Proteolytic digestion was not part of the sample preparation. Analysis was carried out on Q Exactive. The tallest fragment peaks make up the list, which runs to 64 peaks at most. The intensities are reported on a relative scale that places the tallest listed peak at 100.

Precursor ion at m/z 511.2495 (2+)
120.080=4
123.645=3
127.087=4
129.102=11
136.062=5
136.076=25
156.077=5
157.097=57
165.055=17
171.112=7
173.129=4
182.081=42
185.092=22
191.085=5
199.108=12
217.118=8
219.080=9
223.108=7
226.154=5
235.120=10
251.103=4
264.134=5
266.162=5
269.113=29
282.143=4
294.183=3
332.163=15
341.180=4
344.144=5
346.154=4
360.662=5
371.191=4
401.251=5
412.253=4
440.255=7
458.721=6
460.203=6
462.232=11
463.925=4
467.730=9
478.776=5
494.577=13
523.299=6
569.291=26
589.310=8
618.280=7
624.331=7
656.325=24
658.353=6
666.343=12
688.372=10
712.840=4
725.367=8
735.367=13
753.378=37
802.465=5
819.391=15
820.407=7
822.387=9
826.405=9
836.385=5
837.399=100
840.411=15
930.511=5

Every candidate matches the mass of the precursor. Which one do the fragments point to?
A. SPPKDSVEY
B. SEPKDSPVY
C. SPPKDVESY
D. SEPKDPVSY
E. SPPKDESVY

Selected: C, SPPKDVESY. b and y ions that find a matching peak: 6 for A, 3 for B, 9 for C, 5 for D and 6 for E.

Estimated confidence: 0.99
Peak annotations: 182.081 y1, 269.113 y2, 837.399 y7, 467.730 y8^2, 185.092 b2, 282.143 b3, 624.331 b6, 753.378 b7, 840.411 b8, 251.103 y2-H2O, 819.391 y7-H2O, 458.721 y8-H2O^2, 264.134 b3-H2O, 735.367 b7-H2O, 157.097 a2, 226.154 internal PK, 341.180 internal PKD, 344.144 internal DVE, 569.291 internal PKDVE, 656.325 internal PKDVES, 666.343 internal PPKDVE, 136.076 Y immonium